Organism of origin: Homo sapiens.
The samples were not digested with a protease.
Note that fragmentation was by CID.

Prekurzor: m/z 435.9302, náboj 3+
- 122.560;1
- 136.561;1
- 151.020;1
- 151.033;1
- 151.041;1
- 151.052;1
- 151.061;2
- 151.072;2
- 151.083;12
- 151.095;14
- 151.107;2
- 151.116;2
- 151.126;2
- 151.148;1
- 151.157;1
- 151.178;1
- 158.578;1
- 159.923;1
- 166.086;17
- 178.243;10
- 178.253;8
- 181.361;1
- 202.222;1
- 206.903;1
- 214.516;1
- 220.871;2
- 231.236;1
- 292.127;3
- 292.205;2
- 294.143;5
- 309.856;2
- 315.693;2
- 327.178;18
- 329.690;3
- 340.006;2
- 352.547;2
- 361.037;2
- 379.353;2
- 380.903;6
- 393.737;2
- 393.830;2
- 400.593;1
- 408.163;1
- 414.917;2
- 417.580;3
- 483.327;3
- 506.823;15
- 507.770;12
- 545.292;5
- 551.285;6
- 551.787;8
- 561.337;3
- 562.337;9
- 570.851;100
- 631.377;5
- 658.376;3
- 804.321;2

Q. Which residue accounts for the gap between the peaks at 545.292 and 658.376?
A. The gap is 113.084, which matches leucine or isoleucine (L/I), residue mass 113.084.

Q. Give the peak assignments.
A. y1 +F at 166.086; y2 +Q at 294.143; b5 at 545.292; b6 +I at 658.376; b6 2+ at 329.690; b7 2+ +K at 393.737; b9 2+ +LL at 506.823; b10 2+ +Q at 570.851; y5-NH3 at 631.377; b10-NH3 2+ at 562.337; int. KLLQ at 483.327

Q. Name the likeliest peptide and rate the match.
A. KTLSDIKLLQF, near certain

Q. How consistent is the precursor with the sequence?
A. Theory gives m/z 435.9307; the error is then -1.2 ppm.